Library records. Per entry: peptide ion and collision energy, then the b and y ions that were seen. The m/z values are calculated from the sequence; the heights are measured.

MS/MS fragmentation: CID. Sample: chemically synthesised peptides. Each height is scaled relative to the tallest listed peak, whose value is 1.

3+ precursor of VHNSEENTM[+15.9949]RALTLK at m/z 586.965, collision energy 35
```text
mass 176.0924 RelativeIntensity 0.01 label b3++
mass 237.1346 RelativeIntensity 0.15 label b2
mass 260.1969 RelativeIntensity 0.01 label y2
mass 284.1297 RelativeIntensity 0.01 label b5++
mass 351.1775 RelativeIntensity 0.02 label b3
mass 351.2371 RelativeIntensity 0.02 label y6++
mass 361.2445 RelativeIntensity 0.01 label y3
mass 438.2096 RelativeIntensity 0.01 label b4
mass 456.1963 RelativeIntensity 0.01 label b8++
mass 474.3286 RelativeIntensity 0.01 label y4
mass 475.2786 RelativeIntensity 0.01 label y8++
mass 529.7140 RelativeIntensity 0.01 label b9++
mass 545.3657 RelativeIntensity 0.01 label y5
mass 567.2521 RelativeIntensity 0.02 label b5
mass 596.8214 RelativeIntensity 0.02 label y10++
mass 607.7646 RelativeIntensity 0.01 label b10++
mass 643.2831 RelativeIntensity 0.01 label b11++
mass 661.3427 RelativeIntensity 0.02 label y11++
mass 696.2947 RelativeIntensity 0.02 label b6
mass 699.8251 RelativeIntensity 0.02 label b12++
mass 704.8586 RelativeIntensity 0.13 label y12++
mass 750.3490 RelativeIntensity 0.04 label b13++
mass 761.8801 RelativeIntensity 1.00 label y13++
mass 806.8911 RelativeIntensity 0.04 label b14++
mass 810.3376 RelativeIntensity 0.01 label b7
mass 830.4096 RelativeIntensity 0.02 label y14++
mass 848.5023 RelativeIntensity 0.01 label y7
mass 911.3854 RelativeIntensity 0.01 label b8
mass 949.5499 RelativeIntensity 0.01 label y8
mass 1063.5929 RelativeIntensity 0.01 label y9
mass 1285.5590 RelativeIntensity 0.01 label b11
```

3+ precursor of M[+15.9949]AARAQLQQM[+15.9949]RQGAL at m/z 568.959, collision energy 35
```text
mass 203.1390 RelativeIntensity 0.02 label y2
mass 219.0798 RelativeIntensity 0.02 label b2
mass 223.6126 RelativeIntensity 0.01 label b4++
mass 259.1312 RelativeIntensity 0.01 label b5++
mass 260.1605 RelativeIntensity 0.01 label y3
mass 290.1169 RelativeIntensity 0.01 label b3
mass 323.1605 RelativeIntensity 0.03 label b6++
mass 346.1814 RelativeIntensity 0.01 label y6++
mass 379.7025 RelativeIntensity 0.06 label b7++
mass 388.2191 RelativeIntensity 0.07 label y4
mass 410.2107 RelativeIntensity 0.04 label y7++
mass 443.7318 RelativeIntensity 0.21 label b8++
mass 446.2180 RelativeIntensity 0.01 label b4
mass 474.2400 RelativeIntensity 0.06 label y8++
mass 507.7611 RelativeIntensity 0.12 label b9++
mass 517.2551 RelativeIntensity 0.02 label b5
mass 530.7820 RelativeIntensity 0.06 label y9++
mass 544.3202 RelativeIntensity 0.08 label y5
mass 581.2788 RelativeIntensity 0.06 label b10++
mass 594.8113 RelativeIntensity 0.01 label y10++
mass 630.3299 RelativeIntensity 0.01 label y11++
mass 645.3137 RelativeIntensity 0.08 label b6
mass 659.3293 RelativeIntensity 0.12 label b11++
mass 691.3556 RelativeIntensity 0.11 label y6
mass 708.3804 RelativeIntensity 0.04 label y12++
mass 723.3586 RelativeIntensity 0.22 label b12++
mass 743.8990 RelativeIntensity 0.19 label y13++
mass 751.8694 RelativeIntensity 0.34 label b13++
mass 758.3978 RelativeIntensity 0.08 label b7
mass 779.4175 RelativeIntensity 0.11 label y14++
mass 787.3879 RelativeIntensity 1.00 label b14++
mass 819.4141 RelativeIntensity 0.17 label y7
mass 886.4564 RelativeIntensity 0.04 label b8
mass 947.4727 RelativeIntensity 0.04 label y8
mass 1014.5150 RelativeIntensity 0.01 label b9
mass 1060.5568 RelativeIntensity 0.01 label y9
mass 1188.6154 RelativeIntensity 0.01 label y10
mass 1259.6525 RelativeIntensity 0.01 label y11
```

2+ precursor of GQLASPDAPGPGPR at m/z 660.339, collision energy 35
```text
mass 186.0873 RelativeIntensity 0.01 label b2
mass 272.1717 RelativeIntensity 0.02 label y2
mass 299.1714 RelativeIntensity 0.10 label b3
mass 326.1823 RelativeIntensity 0.01 label y7++
mass 329.1932 RelativeIntensity 0.01 label y3
mass 370.2085 RelativeIntensity 0.11 label b4
mass 383.6957 RelativeIntensity 0.01 label y8++
mass 426.2459 RelativeIntensity 0.02 label y4
mass 432.2221 RelativeIntensity 0.02 label y9++
mass 457.2405 RelativeIntensity 0.27 label b5
mass 475.7382 RelativeIntensity 0.04 label y10++
mass 483.2674 RelativeIntensity 0.02 label y5
mass 511.2567 RelativeIntensity 0.01 label y11++
mass 554.2933 RelativeIntensity 0.01 label b6
mass 567.7988 RelativeIntensity 0.18 label y12++
mass 580.3202 RelativeIntensity 0.29 label y6
mass 631.8280 RelativeIntensity 0.01 label y13++
mass 651.3573 RelativeIntensity 0.52 label y7
mass 669.3203 RelativeIntensity 0.01 label b7
mass 740.3574 RelativeIntensity 0.15 label b8
mass 766.3842 RelativeIntensity 0.03 label y8
mass 837.4101 RelativeIntensity 0.01 label b9
mass 863.4370 RelativeIntensity 1.00 label y9
mass 894.4316 RelativeIntensity 0.01 label b10
mass 950.4690 RelativeIntensity 0.55 label y10
mass 991.4843 RelativeIntensity 0.01 label b11
mass 1021.5061 RelativeIntensity 0.25 label y11
mass 1048.5059 RelativeIntensity 0.01 label b12
mass 1134.5902 RelativeIntensity 0.06 label y12
mass 1145.5586 RelativeIntensity 0.01 label b13
```

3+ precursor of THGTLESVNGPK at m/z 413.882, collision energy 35
```text
mass 147.1128 RelativeIntensity 0.01 label y1
mass 199.0951 RelativeIntensity 0.03 label b4++
mass 208.1186 RelativeIntensity 0.01 label y4++
mass 239.1139 RelativeIntensity 0.07 label b2
mass 244.1656 RelativeIntensity 0.06 label y2
mass 255.6372 RelativeIntensity 0.13 label b5++
mass 257.6528 RelativeIntensity 0.08 label y5++
mass 296.1353 RelativeIntensity 0.01 label b3
mass 301.1689 RelativeIntensity 0.80 label y6++
mass 301.1870 RelativeIntensity 0.80 label y3
mass 320.1585 RelativeIntensity 1.00 label b6++
mass 363.6745 RelativeIntensity 0.35 label b7++
mass 365.6901 RelativeIntensity 0.19 label y7++
mass 397.1830 RelativeIntensity 0.10 label b4
mass 413.2087 RelativeIntensity 0.02 label b8++
mass 415.2299 RelativeIntensity 0.21 label y4
mass 422.2322 RelativeIntensity 0.01 label y8++
mass 470.2302 RelativeIntensity 0.20 label b9++
mass 498.7409 RelativeIntensity 0.08 label b10++
mass 510.2671 RelativeIntensity 0.34 label b5
mass 514.2984 RelativeIntensity 0.34 label y5
mass 547.2673 RelativeIntensity 0.02 label b11++
mass 569.7962 RelativeIntensity 0.01 label y11++
mass 601.3304 RelativeIntensity 0.91 label y6
mass 639.3097 RelativeIntensity 0.27 label b6
mass 726.3417 RelativeIntensity 0.07 label b7
mass 730.3730 RelativeIntensity 0.05 label y7
mass 825.4101 RelativeIntensity 0.01 label b8
```

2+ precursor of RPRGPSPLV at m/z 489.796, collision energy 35
```text
mass 231.1703 RelativeIntensity 0.02 label y2
mass 234.1455 RelativeIntensity 0.01 label b4++
mass 254.1611 RelativeIntensity 0.19 label b2
mass 282.6719 RelativeIntensity 0.01 label b5++
mass 326.1879 RelativeIntensity 0.08 label b6++
mass 328.2231 RelativeIntensity 0.14 label y3
mass 363.2189 RelativeIntensity 0.01 label y7++
mass 374.7143 RelativeIntensity 0.03 label b7++
mass 410.2623 RelativeIntensity 0.12 label b3
mass 411.7452 RelativeIntensity 0.04 label y8++
mass 415.2551 RelativeIntensity 0.02 label y4
mass 431.2563 RelativeIntensity 1.00 label b8++
mass 467.2837 RelativeIntensity 0.09 label b4
mass 512.3079 RelativeIntensity 0.02 label y5
mass 564.3365 RelativeIntensity 0.01 label b5
mass 569.3293 RelativeIntensity 0.05 label y6
mass 651.3685 RelativeIntensity 0.01 label b6
mass 725.4304 RelativeIntensity 0.19 label y7
mass 748.4213 RelativeIntensity 0.01 label b7
mass 822.4832 RelativeIntensity 0.22 label y8
mass 861.5054 RelativeIntensity 0.01 label b8
```

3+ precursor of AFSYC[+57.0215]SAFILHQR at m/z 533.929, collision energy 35
```text
mass 175.1190 RelativeIntensity 0.01 label y1
mass 219.1128 RelativeIntensity 0.13 label b2
mass 220.6219 RelativeIntensity 0.01 label y3++
mass 277.1639 RelativeIntensity 0.01 label y4++
mass 303.1775 RelativeIntensity 0.01 label y2
mass 306.1448 RelativeIntensity 0.03 label b3
mass 333.7059 RelativeIntensity 0.01 label y5++
mass 407.2401 RelativeIntensity 0.01 label y6++
mass 440.2365 RelativeIntensity 0.01 label y3
mass 442.7587 RelativeIntensity 0.01 label y7++
mass 469.2082 RelativeIntensity 0.01 label b4
mass 486.2747 RelativeIntensity 0.04 label y8++
mass 553.3205 RelativeIntensity 0.01 label y4
mass 566.2900 RelativeIntensity 0.12 label y9++
mass 629.2388 RelativeIntensity 0.01 label b5
mass 647.8217 RelativeIntensity 0.16 label y10++
mass 649.3054 RelativeIntensity 0.01 label b11++
mass 666.4045 RelativeIntensity 0.01 label y5
mass 691.3377 RelativeIntensity 1.00 label y11++
mass 713.3347 RelativeIntensity 0.01 label b12++
mass 764.8719 RelativeIntensity 0.04 label y12++
mass 787.3079 RelativeIntensity 0.01 label b7
mass 813.4730 RelativeIntensity 0.01 label y6
mass 934.3763 RelativeIntensity 0.01 label b8
mass 1047.4604 RelativeIntensity 0.01 label b9
mass 1131.5728 RelativeIntensity 0.01 label y9
```